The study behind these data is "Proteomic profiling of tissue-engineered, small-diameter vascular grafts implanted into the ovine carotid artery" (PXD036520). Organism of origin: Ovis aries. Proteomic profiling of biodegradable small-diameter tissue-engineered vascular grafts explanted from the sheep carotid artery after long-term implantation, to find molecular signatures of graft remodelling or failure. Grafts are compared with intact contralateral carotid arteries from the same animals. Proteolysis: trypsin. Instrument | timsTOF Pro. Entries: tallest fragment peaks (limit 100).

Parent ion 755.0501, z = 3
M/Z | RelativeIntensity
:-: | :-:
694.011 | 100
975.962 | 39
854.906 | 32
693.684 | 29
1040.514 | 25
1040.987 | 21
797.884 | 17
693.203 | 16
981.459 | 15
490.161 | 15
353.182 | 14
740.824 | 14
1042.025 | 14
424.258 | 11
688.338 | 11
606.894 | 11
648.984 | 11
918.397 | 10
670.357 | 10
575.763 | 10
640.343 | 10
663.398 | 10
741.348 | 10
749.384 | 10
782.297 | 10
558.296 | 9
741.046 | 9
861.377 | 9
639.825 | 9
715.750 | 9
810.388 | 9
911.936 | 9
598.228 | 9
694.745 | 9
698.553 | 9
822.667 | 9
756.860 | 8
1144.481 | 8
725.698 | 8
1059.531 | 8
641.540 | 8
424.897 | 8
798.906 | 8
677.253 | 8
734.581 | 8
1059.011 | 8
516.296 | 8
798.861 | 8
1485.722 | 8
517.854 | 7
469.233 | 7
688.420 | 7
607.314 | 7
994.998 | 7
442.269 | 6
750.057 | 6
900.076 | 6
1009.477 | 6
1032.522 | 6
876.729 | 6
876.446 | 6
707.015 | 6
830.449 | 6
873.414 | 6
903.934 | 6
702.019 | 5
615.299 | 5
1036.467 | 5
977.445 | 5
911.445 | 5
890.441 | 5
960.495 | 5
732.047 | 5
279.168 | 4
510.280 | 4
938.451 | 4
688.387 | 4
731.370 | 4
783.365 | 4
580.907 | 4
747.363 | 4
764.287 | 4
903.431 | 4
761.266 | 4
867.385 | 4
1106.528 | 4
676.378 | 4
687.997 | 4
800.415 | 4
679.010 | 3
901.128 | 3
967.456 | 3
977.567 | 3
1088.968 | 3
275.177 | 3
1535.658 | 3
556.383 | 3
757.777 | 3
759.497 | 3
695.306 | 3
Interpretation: AIKELDEWYARQDEQLQK (high, 90%)
Molecular formula: C100H155N27O33
Mass error: +0.2 ppm
Explained intensity: 19%
Backbone bonds with an ion: 10 of 17
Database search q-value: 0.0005
Precursor neutral mass: 2262.128 Da
Annotation: 424.258 b4-H2O; 442.269 b4; 558.296 y9++; 639.825 y10++; 693.684 y16+++; 731.370 y17+++; 749.384 parent-NH3+++; 854.906 y13++; 911.445 y14++; 938.451 b15++; 967.456 y15-NH3++; 975.962 y15++; 994.998 b16++; 1059.011 b17++